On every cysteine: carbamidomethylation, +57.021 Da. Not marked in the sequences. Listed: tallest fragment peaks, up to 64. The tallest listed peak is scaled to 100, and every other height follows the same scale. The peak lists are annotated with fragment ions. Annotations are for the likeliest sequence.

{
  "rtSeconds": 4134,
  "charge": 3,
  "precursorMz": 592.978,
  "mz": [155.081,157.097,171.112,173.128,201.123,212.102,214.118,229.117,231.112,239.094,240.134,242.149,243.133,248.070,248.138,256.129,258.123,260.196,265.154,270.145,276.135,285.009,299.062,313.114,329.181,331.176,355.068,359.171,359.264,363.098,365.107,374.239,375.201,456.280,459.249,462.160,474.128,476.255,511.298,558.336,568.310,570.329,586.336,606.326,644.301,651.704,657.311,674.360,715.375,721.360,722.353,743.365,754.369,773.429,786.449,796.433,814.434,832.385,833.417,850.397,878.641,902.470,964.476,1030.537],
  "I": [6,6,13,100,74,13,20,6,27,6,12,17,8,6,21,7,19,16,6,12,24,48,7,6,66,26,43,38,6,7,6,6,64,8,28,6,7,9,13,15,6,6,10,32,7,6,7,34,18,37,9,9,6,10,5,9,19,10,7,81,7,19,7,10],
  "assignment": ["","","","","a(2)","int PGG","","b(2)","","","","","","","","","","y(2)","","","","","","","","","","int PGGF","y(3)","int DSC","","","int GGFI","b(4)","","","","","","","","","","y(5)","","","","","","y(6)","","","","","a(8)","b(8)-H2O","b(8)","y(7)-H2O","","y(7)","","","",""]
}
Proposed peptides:
* VEKVPGGFIEDSCVLK	0.99
Modifications: only the fixed ones
Chemical formula: C79H129N19O25S
Monoisotopic mass: 1775.9128 Da
Cleavages seen: 8 of 15
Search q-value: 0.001
Measured neutral mass: 1775.912 Da

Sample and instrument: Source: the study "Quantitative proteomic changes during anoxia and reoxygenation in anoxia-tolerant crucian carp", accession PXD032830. Sample details: organism: Carassius carassius. The proteins were cleaved with trypsin. The experiment used Q Exactive as its mass spectrometer.